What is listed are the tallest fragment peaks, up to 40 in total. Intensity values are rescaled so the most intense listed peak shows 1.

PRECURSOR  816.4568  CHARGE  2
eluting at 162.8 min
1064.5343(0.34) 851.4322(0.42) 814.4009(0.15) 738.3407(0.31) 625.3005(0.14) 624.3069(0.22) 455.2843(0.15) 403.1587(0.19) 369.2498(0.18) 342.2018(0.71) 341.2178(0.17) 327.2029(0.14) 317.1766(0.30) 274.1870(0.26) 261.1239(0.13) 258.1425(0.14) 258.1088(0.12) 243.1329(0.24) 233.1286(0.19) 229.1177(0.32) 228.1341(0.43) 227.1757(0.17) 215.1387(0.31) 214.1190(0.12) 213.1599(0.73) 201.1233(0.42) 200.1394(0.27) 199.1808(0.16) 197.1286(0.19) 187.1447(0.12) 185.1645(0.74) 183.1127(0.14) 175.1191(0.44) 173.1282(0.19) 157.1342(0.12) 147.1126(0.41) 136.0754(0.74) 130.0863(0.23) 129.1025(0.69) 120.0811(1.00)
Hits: {"IVELLNVLNSNFEK": 0.99}
Modifications: none; Precursor error: +3.7 ppm; Bond coverage: 7 of 13; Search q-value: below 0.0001; Species: Schistosoma mansoni; Order not shown by the fragments: I1-V2, N6-V7, N9-E13
Fragment annotation: 120.0811 = Imm-F; 185.1645 = a2; 213.1599 = b2; 342.2018 = b3; 129.1025 = y1-H2O; 228.1341 = LN internal; 201.1233 = VE-CO internal; 851.4322 = y7; 147.1126 = y1; 1064.5343 = y9; 229.1177 = VE internal; 738.3407 = y6; 215.1387 = EL-CO internal; 200.1394 = LN-CO internal; 243.1329 = EL internal; 130.0863 = y1-NH3; 341.2178 = LLN internal; 227.1757 = LL internal; 199.1808 = LL-CO internal; 455.2843 = b4; 258.1425 = y2-H2O; 327.2029 = LNV internal; 214.1190 = NV internal

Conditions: Sample organism: Schistosoma mansoni. Sample conditions: material: male head; time: adult, 45 days after mouse infection; sex: male. Proteins were cut into peptides with trypsin.